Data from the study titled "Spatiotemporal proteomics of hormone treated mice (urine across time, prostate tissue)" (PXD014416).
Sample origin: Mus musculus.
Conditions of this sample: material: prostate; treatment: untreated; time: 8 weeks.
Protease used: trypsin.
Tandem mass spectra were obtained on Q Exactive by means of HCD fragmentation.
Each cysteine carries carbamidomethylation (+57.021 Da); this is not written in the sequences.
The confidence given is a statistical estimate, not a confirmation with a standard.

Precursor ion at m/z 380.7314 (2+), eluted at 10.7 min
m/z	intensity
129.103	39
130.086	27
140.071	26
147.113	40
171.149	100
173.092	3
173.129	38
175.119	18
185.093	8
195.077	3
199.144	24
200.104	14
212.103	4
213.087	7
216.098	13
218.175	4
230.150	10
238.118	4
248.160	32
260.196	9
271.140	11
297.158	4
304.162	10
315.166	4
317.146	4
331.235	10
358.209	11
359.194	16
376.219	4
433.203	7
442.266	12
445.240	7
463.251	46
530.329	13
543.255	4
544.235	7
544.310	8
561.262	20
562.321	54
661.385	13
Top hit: VVVSQTK
Confidence in the match: confident, 99%
Mods: none
Mass error: -1.1 ppm
Share of listed intensity explained: 66%
Bond coverage: 6 of 6
From protein: Nucleolin (Ncl, P09405)
Position in protein: 64-70
Protein's organism: Mus musculus
Precursor neutral mass: 759.448 Da
Fragment annotation: 129.103: y1-H2O | 130.086: y1-NH3 | 147.113: y1 | 171.149: a2 | 199.144: b2 | 216.098: int SQ | 230.150: y2-H2O | 248.160: y2 | 297.158: int VSQ-H2O | 315.166: int VSQ | 317.146: int SQT | 358.209: y3-H2O | 359.194: y3-NH3 | 376.219: y3 | 445.240: y4-H2O | 463.251: y4 | 544.310: y5-H2O | 562.321: y5 | 661.385: y6